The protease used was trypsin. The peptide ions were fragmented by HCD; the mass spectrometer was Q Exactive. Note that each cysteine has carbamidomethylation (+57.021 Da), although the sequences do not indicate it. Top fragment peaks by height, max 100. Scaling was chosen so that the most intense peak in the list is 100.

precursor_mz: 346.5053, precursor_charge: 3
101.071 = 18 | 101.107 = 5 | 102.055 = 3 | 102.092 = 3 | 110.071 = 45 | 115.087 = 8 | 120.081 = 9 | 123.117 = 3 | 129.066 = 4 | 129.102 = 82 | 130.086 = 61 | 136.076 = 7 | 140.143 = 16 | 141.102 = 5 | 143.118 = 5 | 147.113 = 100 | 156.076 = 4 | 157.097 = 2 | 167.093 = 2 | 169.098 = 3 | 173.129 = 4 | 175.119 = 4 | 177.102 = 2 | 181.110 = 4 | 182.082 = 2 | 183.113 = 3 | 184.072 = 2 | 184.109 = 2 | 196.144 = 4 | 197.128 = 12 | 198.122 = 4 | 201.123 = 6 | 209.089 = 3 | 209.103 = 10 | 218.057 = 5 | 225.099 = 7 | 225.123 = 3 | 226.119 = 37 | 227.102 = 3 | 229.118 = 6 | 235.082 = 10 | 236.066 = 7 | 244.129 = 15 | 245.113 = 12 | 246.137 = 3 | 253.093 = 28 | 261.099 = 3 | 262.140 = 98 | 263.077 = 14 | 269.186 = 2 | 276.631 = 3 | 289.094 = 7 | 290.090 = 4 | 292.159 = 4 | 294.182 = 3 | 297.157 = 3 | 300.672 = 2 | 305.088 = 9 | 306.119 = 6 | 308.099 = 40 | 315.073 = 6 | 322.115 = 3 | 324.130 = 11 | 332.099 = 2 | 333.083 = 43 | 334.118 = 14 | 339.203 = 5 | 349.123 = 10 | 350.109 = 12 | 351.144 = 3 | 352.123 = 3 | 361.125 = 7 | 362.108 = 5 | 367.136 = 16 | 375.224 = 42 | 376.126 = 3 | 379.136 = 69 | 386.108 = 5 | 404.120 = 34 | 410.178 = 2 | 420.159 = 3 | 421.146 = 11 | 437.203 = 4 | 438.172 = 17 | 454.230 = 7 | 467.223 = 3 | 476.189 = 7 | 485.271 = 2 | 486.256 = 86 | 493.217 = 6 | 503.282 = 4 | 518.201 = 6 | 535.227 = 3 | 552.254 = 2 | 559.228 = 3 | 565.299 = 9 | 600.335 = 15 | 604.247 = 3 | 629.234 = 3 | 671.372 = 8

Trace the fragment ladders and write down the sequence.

The precursor sits at m/z 346.5053 with charge 3+, so the neutral mass is 1036.494 Da.

y-ion ladder, read starting at the C-terminus, from H2O plus a proton (19.018):
y1 147.113: +128.095 = K
y2 262.140: +115.027 = D
y3 375.224: +113.084 = L/I
y4 503.282: +128.058 = Q
y5 600.335: +97.053 = P
y6 671.372: +71.037 = A
End of the y ladder to MH+: 366.13 = an unassigned stretch

b series from the N-terminal end, starting value H+ (1.007):
b? 367.136: +366.129 = an unassigned stretch
b? 438.172: +71.036 = A
b? 535.227: +97.055 = P

Together the steps give <366.129>APQLDK, with each open stretch written as its mass. Each L may be isoleucine.

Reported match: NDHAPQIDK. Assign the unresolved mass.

The gap of 366.129 is NDH, calculated 366.129.
Total: 1036.494 Da calculated, 1036.494 Da from the precursor.

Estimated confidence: confident, 99%
Peaks accounted for: y1 = 147.113, y2 = 262.140, y4-NH3 = 486.256, y1-H2O = 129.102, y1-NH3 = 130.086, imm. H = 110.071, y3 = 375.224, int. PQ = 226.119, int. DH = 253.093, imm. Q = 101.071, b4 = 438.172, b3 = 367.136, y5 = 600.335, y2-H2O = 244.129, b3-NH3 = 350.109, y2-NH3 = 245.113, b4-NH3 = 421.146, int. DHA = 324.130, int. HA = 209.103, b3-H2O = 349.123, y6 = 671.372, int. DH-CO = 225.099, int. PQID = 454.230, int. ID-CO = 201.123, b5-NH3 = 518.201, int. ID = 229.118, imm. K = 101.107, int. AP-CO = 141.102, int. PQI = 339.203, int. PQ-CO = 198.122, int. HA-CO = 181.110, y5-NH3^2 = 292.159, y4 = 503.282, b5 = 535.227, int. AP = 169.098, int. APQ = 297.157, b4-H2O = 420.159, y4-H2O = 485.271, b3^2 = 184.072, a4 = 410.178, y5^2 = 300.672